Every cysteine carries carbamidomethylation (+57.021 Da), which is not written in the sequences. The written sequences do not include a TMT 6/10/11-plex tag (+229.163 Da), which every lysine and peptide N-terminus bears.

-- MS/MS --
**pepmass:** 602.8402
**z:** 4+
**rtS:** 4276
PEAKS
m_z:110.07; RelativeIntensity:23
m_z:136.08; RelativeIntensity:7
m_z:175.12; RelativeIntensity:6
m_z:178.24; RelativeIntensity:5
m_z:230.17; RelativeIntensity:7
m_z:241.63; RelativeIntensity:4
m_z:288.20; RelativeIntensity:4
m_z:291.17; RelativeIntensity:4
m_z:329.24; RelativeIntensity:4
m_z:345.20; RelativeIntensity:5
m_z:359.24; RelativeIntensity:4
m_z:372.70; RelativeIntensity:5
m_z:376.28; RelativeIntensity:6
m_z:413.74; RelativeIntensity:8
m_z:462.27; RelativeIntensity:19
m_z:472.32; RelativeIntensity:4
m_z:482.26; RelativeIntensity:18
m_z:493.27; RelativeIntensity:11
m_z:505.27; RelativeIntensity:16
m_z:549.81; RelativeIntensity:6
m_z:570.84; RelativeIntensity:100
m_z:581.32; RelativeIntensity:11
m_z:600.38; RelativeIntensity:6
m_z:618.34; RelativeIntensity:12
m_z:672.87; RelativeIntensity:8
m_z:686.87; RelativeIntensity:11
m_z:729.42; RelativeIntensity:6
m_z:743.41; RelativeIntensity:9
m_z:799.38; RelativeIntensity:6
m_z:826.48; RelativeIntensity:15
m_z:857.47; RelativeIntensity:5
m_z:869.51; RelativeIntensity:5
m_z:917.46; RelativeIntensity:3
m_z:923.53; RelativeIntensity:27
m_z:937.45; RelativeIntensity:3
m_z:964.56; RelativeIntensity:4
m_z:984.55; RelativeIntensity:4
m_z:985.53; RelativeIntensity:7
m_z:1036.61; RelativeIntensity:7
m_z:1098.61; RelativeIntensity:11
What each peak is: y1 175.12; y2 288.20; y3 359.24; y4 472.32; y5 600.38; y6 729.42; y7 826.48; y7++ 413.74; y8 923.53; y8++ 462.27; y9 1036.61; b1 345.20; b2 482.26; b2++ 241.63; b3 581.32; b3++ 291.17; b4++ 372.70; b5 857.47; b6 985.53; b6++ 493.27; b7 1098.61; b7++ 549.81; b8++ 618.34; b9++ 686.87; b10++ 743.41; imm H 110.07; imm Y 136.08; whole tag 230.17
Putative peptide: DHVYLQLHHLPPEQLAIR
Match probability: 99%
Modified residues: only the fixed ones
Precursor error: -0.4 ppm
Bond coverage: 17 of 17
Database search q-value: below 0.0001
Protein: Succinate dehydrogenase [ubiquinone] flavoprotein subunit, mitochondrial (SDHA, A0ABI7VTC6)
Protein's organism: Felis catus
Observed mass: 2407.332 Da
Residues whose order the peaks leave open: none

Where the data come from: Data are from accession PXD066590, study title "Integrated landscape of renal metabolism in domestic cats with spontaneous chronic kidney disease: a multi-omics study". The sample was taken from Felis catus. Proteolysis was carried out with trypsin. Note that the instrument was Orbitrap Fusion Lumos.